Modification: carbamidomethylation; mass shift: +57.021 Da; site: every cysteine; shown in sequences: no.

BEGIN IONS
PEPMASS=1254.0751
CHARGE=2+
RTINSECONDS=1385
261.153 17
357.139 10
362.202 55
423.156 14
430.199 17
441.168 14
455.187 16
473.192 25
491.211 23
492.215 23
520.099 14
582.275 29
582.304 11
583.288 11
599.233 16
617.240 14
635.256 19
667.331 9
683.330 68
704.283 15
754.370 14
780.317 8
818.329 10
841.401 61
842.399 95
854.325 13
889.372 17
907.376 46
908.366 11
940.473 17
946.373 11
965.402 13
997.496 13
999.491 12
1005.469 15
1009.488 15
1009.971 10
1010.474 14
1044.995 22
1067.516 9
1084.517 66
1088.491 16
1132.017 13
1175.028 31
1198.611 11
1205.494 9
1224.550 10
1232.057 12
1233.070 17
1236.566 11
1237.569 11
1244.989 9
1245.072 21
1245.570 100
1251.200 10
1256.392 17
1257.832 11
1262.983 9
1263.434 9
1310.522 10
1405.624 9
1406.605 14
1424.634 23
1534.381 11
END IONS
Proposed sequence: GTSSSASGSGGAGGTTSISGVSATGYTGGK - very likely
Mods: none | Chemical formula: C99H163N31O45 | Theoretical neutral mass: 2506.1419 Da | Precursor mass error: -2.5 ppm | Cleavages seen: 14 of 29 | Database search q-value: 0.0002 | Protein's organism: Mycobacterium phage
Assigned peaks: precursor-NH3++ = 1245.570, y7 = 683.330, y12 = 1084.517, y9 = 841.401, y4 = 362.202, b12 = 907.376, y28++ = 1175.028, y6 = 582.275, b6-H2O = 473.192, b6 = 491.211, precursor-H2O++ = 1245.072, b8 = 635.256, y3 = 261.153, y10 = 940.473, b12-H2O = 889.372, b9-H2O = 704.283, b8-H2O = 617.240, y8 = 754.370, y11 = 997.496, b13-H2O = 946.373, b11-H2O = 818.329, b17 = 1310.522, y12-NH3 = 1067.516, b16-H2O = 1205.494, b18-H2O = 1405.624

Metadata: This sample is of Mycobacterium phage Bxb1 origin. Pelleted phage particles lysed in 5% SDS/TEAB, S-trap trypsin digestion, desalting; nanoElute 2 with Aurora C18 column, 60 min gradient, timsTOF Pro 2 DDA-PASEF. Sample details: material: purified phage particles; extract: SDS lysate, S-trap tryptic digest. The protein sample was treated with trypsin for digestion. The instrument used was timsTOF Pro 2.